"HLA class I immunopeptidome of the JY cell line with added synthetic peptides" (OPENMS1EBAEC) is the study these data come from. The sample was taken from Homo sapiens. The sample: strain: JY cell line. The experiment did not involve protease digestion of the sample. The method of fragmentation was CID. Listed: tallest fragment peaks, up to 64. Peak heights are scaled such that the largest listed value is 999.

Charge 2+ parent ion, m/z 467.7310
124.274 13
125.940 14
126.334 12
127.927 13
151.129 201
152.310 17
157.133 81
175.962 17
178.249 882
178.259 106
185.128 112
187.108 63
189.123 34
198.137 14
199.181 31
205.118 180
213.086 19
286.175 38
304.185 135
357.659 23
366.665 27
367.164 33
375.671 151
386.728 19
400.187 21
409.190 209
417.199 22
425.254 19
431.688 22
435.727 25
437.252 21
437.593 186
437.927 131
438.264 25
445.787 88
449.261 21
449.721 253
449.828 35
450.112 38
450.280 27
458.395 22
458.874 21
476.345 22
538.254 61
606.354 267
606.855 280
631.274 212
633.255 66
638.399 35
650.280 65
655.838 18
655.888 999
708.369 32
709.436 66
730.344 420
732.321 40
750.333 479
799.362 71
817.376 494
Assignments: [(205.12, "y2 +SV"), (304.19, "y3 +V"), (538.25, "y5 +SM(ox)"), (750.33, "y7 +PD"), (185.13, "b2 +AL"), (631.27, "b6"), (730.34, "b7 +V"), (817.38, "b8 +S"), (187.11, "y2-H2O"), (286.18, "y3-H2O"), (732.32, "y7-H2O"), (799.36, "b8-H2O"), (157.13, "a2"), (633.26, "PDSM(ox)VS internal")]
Sequences that fit: {"ALPDSM(ox)VSV": "99%"}
Chemical formula: C39H67N9O15S
Monoisotopic mass: 933.4477 Da
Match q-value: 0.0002
Protein: Next to BRCA1 gene 1 protein (NBR1, Q14596)
Position in protein: 618-626
Taxon: Homo sapiens
Order not shown by the fragments: A1-L2, P3-D4, S5-M6